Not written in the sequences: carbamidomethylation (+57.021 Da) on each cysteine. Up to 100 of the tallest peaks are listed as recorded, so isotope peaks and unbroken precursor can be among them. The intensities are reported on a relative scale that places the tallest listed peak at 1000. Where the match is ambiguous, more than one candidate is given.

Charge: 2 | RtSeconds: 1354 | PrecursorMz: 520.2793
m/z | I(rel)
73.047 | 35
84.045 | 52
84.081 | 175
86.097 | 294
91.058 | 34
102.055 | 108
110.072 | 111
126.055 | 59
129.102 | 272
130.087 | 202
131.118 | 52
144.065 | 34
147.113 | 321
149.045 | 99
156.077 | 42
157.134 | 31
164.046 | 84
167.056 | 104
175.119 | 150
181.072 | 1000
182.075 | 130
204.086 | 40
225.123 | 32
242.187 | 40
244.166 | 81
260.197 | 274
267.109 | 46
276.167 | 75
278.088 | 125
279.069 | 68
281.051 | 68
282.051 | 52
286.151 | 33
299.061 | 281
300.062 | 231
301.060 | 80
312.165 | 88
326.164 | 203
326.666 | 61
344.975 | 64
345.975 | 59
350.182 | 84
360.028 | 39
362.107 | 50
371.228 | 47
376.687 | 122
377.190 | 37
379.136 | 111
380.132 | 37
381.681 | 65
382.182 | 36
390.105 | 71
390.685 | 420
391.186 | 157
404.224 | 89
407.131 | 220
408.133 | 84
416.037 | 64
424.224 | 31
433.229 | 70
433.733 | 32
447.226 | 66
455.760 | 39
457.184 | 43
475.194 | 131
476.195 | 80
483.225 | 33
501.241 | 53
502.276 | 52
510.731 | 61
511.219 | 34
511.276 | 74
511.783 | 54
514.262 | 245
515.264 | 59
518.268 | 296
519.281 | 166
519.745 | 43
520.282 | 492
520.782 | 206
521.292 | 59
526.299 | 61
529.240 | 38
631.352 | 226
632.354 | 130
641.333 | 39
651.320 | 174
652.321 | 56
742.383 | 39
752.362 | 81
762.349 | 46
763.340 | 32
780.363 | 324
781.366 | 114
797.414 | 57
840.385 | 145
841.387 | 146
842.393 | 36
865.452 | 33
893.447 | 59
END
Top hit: ERLDHEIK
Estimated confidence: secure, 99%
Lower-ranked matches: none
Molecular formula: C44H74N14O15; Backbone bonds with an ion: 6 of 7; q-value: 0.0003; From protein: Mitochondrial import inner membrane translocase subunit Tim16 (blp, Q9VF08)
Fragment assignments: imm. E-18 84.045, imm. K-17 84.081, imm. L/I 86.097, a(1) 102.055, imm. H 110.072, y(1)-18 129.102, y(1)-17 130.087, y(1) 147.113, y(2)-18 242.187, y(2) 260.197, b(2) 286.151, b(5)^2 326.164, b(5)^2 13C 326.666, y(3)-18 371.228, b(6)-18^2 381.681, b(6)-18^2 13C 382.182, b(6)^2 390.685, b(6)^2 13C 391.186, b(7)^2 447.226, y(7)^2 455.760, p-18^2 511.276, b(4) 514.262, b(4) 13C 515.264, p^2 520.282, p^2 13C 520.782, y(4) 526.299, b(5) 651.320, b(5) 13C 652.321, b(6)-18 762.349, b(6)-17 763.340, b(6) 780.363, b(6) 13C 781.366, a(7) 865.452, b(7) 893.447

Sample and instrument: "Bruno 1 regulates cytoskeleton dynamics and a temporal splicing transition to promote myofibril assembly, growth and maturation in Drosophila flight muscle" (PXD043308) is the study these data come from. The sample is from Drosophila melanogaster. The study examines how the CELF family RNA-binding protein Bruno 1 (Bru1) controls myofibril assembly, growth and maturation and a developmental splicing transition in Drosophila indirect flight muscle. Whole-proteome label-free mass spectrometry compared control (w1118) and bru1 mutant (bru1M2) flight muscle at 72 h after puparium formation and in 1-day adults, with 4 biological replicates per genotype, alongside mRNA-Seq. The sample: material: flight muscle. Proteins were digested with trypsin. Fragmentation was carried out by HCD, with Q Exactive HF as the instrument.